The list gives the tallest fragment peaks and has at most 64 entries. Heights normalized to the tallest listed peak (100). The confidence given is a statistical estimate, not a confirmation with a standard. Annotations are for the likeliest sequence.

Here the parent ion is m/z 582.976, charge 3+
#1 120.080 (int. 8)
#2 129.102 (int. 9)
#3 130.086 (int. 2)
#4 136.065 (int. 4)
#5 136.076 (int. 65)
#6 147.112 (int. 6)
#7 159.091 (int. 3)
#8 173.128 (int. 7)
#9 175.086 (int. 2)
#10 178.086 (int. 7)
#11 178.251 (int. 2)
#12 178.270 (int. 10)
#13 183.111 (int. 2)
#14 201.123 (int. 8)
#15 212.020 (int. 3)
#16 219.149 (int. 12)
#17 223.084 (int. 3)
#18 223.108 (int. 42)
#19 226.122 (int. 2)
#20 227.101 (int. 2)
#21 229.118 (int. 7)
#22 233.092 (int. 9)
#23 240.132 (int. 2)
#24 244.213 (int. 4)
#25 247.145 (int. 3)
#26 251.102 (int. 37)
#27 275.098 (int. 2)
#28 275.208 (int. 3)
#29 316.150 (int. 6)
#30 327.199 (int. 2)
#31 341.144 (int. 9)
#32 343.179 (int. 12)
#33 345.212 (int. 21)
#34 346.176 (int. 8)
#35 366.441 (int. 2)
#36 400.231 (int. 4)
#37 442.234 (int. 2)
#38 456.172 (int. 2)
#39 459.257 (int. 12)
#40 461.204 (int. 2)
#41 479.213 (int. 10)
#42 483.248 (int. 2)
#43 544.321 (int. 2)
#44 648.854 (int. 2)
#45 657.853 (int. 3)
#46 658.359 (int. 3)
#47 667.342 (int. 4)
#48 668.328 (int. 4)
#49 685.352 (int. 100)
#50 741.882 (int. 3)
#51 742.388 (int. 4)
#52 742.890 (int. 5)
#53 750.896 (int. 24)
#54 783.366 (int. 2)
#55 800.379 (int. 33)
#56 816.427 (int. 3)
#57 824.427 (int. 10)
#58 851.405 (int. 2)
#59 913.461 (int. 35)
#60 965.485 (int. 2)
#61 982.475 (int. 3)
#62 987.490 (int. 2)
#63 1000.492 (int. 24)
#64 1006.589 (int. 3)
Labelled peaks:
ion	m/z
y(1) +K	147.112
y(2) +K	275.208
y(9)	1006.589
y(12)(2+) +GNH	657.853
y(13)(2+) +W	750.896
y(14)(2+) +F	824.427
b(2) +VF	247.145
y(1)-18	129.102
y(1)-17	130.086
y(12)-18(2+)	648.854
y(13)-18(2+)	741.882
y(13)-17(2+)	742.388
a(2)	219.149
imm. F	120.080
imm. W	159.091
y(12)(2+) iso1	658.359
y(13)-17(2+) iso1	742.890
ID: VFWGNHSLETSTIKK
Match confidence: 90%
Modified residues: none
Molecular formula: C80H123N21O23
Cleavages seen: 6 of 14
From protein: RasGAP-activating-like protein 1 (Rasal1, Q9Z268)
Position in protein: 160-174
Species: Mus musculus
Neutral mass: 1745.906 Da
Residues whose order the peaks leave open: G4-H6, S7-I13
Apparently also in the isolation window: YSLDPENPTK [z=2] - b(2) 251.102, y(3) 345.212, y(4) 459.257, b(4) 479.213, y(6) 685.352, y(7) 800.379, y(8) 913.461, y(9) 1000.492

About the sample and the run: The analysed material came from Mus musculus. Recorded for this sample: material: brain; time: adult; extract: 80S ribosome (monosome) proteins. The protease here was trypsin. How were the spectra acquired? On Orbitrap Fusion Lumos, using HCD.